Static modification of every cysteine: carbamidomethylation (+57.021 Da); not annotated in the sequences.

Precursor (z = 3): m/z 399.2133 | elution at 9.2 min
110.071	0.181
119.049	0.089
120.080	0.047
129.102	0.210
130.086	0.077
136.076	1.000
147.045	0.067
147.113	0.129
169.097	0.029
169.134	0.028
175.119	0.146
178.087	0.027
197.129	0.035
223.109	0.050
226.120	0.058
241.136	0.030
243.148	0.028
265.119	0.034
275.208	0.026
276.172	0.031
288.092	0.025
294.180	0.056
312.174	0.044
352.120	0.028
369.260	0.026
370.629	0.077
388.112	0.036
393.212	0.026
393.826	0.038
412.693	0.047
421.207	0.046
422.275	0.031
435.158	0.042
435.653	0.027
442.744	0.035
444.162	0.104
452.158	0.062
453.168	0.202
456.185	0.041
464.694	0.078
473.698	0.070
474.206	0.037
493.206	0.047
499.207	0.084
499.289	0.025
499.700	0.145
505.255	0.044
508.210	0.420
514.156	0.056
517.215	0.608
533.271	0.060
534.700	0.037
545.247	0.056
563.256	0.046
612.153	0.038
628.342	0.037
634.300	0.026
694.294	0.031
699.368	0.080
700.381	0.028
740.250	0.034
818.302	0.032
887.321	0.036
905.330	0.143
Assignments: 129.102 = y1-H2O, 110.071 = H immonium, 147.113 = y1, 130.086 = y1-NH3, 545.247 = b6-H2O, 563.256 = b6, 442.744 = y8++, 694.294 = b7, 275.208 = y2, 393.212 = precursor-H2O+++
Possible sequences:
* (+26)-EGVHGGMINKK, very weak

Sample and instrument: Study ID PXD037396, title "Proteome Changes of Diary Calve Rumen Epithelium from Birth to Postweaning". This sample is of Bos taurus origin. Sample conditions: strain: Holstein; material: rumen epithelium. Digestion of the proteins employed trypsin. Which instrument and fragmentation? Q Exactive HF and HCD.